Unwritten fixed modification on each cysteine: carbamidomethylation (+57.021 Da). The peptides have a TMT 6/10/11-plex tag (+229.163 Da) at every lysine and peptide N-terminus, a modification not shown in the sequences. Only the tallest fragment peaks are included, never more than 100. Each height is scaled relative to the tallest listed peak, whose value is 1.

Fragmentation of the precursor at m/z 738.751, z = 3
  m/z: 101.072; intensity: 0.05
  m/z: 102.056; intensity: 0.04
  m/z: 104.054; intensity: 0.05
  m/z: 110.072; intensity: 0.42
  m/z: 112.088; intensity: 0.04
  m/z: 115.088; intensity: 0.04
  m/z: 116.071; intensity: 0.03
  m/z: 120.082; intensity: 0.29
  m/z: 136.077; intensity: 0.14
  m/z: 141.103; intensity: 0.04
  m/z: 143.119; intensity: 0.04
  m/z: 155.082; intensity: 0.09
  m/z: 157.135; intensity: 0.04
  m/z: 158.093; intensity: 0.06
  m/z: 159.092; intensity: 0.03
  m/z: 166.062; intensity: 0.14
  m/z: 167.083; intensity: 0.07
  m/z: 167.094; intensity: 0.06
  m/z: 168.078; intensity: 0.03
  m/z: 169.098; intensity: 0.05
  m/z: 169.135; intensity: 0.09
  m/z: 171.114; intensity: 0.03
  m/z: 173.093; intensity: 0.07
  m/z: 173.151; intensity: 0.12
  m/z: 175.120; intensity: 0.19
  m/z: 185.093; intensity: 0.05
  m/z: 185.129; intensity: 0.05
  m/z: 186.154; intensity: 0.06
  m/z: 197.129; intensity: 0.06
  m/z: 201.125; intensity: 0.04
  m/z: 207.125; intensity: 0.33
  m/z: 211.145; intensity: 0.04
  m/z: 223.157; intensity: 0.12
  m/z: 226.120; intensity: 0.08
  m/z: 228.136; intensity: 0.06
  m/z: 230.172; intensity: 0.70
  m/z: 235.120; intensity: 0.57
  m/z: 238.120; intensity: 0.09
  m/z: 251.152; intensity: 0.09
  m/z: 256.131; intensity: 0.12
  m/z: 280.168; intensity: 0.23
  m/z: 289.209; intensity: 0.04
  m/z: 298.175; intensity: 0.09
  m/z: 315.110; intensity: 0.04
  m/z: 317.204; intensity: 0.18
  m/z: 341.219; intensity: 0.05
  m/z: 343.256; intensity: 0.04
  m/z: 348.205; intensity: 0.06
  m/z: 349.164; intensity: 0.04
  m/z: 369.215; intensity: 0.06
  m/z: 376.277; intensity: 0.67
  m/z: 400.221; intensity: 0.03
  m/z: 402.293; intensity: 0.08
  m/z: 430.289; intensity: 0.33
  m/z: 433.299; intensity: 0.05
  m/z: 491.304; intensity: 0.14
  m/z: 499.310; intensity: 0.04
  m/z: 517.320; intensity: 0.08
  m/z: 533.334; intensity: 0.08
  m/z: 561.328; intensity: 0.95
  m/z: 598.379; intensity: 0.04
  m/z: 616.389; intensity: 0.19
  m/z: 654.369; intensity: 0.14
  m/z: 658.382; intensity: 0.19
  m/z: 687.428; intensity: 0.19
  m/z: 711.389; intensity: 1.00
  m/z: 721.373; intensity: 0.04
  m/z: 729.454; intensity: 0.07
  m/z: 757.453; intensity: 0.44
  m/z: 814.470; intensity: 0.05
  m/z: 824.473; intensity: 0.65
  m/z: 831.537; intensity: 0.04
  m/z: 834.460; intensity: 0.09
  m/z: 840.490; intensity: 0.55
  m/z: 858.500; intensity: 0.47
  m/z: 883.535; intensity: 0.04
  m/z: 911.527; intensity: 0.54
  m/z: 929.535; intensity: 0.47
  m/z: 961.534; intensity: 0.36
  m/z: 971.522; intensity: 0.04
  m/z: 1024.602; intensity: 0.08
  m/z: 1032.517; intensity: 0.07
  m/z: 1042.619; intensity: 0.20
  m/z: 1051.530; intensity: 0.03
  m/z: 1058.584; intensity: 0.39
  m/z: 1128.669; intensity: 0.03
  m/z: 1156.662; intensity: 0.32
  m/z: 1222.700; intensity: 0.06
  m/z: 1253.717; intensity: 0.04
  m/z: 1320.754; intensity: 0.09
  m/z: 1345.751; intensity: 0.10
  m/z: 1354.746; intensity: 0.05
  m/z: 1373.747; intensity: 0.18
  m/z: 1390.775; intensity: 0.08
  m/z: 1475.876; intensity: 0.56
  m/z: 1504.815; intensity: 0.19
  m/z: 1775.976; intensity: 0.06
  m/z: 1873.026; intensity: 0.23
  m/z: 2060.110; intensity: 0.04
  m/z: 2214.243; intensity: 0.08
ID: SLMPVTALNPHIGYDK
Assignment confidence: confident, 99%
Other candidates: none in contention
Mods: only the fixed ones | Elemental formula: C95[13C]8H166N22[15N]2O27S | Calculated monoisotopic mass: 2213.2284 Da
Marked peaks: {"104.054": "imm. M", "110.072": "imm. H", "136.077": "imm. Y", "143.119": "internal IG-CO", "155.082": "internal TA-H2O", "157.135": "internal AL-CO", "169.135": "internal PV-CO", "171.114": "internal IG", "173.093": "internal TA", "185.129": "internal AL", "197.129": "internal PV", "201.125": "internal VT", "207.125": "internal PH-CO", "223.157": "internal HI-CO", "228.136": "internal LN", "230.172": "intact tag", "235.120": "internal PH", "251.152": "internal HI", "280.168": "internal PVT-H2O", "289.209": "a(1)", "298.175": "internal PVT", "317.204": "b(1)", "348.205": "internal PHI", "349.164": "internal NPH", "369.215": "internal PVTA", "376.277": "y(1)", "400.221": "internal TALN", "402.293": "a(2)", "430.289": "b(2)", "491.304": "y(2)", "533.334": "a(3)", "561.328": "b(3)", "654.369": "y(3)", "658.382": "b(4)", "711.389": "y(4)", "729.454": "a(5)", "757.453": "b(5)", "824.473": "y(5)", "840.490": "b(6)-H2O", "858.500": "b(6)", "911.527": "b(7)-H2O", "929.535": "b(7)", "961.534": "y(6)", "1024.602": "b(8)-H2O", "1042.619": "b(8)", "1058.584": "y(7)", "1128.669": "a(9)", "1156.662": "b(9)", "1253.717": "b(10)", "1373.747": "b(11)-NH3", "1390.775": "b(11)", "2214.243": "precursor"}

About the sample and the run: The sample was taken from Cupriavidus necator H16. Recorded for this sample: strain: H16; material: cells. Proteins were cut into peptides with trypsin. The spectra were recorded on Q Exactive. Fragment peaks have been charge-reduced to 1+ wherever their charge could be determined.